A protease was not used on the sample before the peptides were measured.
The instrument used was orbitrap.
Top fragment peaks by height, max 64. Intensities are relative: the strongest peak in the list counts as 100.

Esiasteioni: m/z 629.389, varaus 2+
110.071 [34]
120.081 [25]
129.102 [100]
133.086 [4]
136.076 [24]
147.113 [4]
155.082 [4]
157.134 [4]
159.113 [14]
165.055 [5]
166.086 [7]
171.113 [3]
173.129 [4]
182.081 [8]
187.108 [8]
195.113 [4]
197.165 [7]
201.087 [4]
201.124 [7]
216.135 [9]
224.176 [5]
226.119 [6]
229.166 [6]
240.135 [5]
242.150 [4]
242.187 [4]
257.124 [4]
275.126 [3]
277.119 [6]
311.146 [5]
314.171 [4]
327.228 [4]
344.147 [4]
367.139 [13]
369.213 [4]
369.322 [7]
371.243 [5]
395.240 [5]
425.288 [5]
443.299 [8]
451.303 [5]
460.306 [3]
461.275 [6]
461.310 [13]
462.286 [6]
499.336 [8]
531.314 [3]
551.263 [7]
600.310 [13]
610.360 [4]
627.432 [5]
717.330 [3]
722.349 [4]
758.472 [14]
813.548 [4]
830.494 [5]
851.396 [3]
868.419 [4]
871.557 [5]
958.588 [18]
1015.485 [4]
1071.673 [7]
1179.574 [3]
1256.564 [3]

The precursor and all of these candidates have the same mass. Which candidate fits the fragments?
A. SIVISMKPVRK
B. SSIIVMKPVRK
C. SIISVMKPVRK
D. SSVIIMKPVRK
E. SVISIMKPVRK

Answer: E
How many b and y ions does each candidate match? 6 for A, 4 for B, 5 for C, 5 for D and 8 for E.

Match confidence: 0.99
Peak identities:
ion	m/z
y1	147.11
y4	499.34
y5	627.43
y6	758.47
y7	871.56
y8	958.59
y9	1071.67
b2	187.11
y1-H2O	129.10
b4-H2O	369.21
a2	159.11